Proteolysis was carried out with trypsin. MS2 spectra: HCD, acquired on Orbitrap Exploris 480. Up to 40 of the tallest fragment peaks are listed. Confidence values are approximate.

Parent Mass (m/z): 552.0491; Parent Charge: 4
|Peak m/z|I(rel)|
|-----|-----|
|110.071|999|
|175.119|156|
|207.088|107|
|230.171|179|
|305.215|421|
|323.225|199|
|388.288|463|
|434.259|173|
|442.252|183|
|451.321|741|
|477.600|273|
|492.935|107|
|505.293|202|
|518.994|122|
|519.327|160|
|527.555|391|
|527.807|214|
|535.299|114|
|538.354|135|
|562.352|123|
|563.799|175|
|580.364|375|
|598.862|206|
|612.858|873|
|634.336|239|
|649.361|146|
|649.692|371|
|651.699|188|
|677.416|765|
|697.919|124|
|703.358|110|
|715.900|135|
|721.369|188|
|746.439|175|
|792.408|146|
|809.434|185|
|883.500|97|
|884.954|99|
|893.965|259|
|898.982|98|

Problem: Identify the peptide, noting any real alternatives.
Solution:
1. [+304.2071]-EAESAK[+304.2071]HS[+79.9663]PEK[+304.2071] | very high, 99%

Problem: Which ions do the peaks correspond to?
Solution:
Imm-H 110.071
b6++ 612.858
y3 677.416
y1 451.321
intact tag 305.215
p-H3PO4++++ 527.555
y2 580.364
b3 634.336
p-H3PO4++++ isotope 527.807
b2 505.293
b4 721.369
y5-H3PO4++ 442.252
y4-H3PO4 746.439
b1 434.259
b5 792.408
b8-H3PO4++ 715.900
y2-H2O 562.352
b4-H2O 703.358
y5-H3PO4 883.500

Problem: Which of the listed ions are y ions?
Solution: y1, y2 and y3.

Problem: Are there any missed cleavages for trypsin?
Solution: 1, after K6.

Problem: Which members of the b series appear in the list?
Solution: b1, b2, b3, b4, b5 and b6.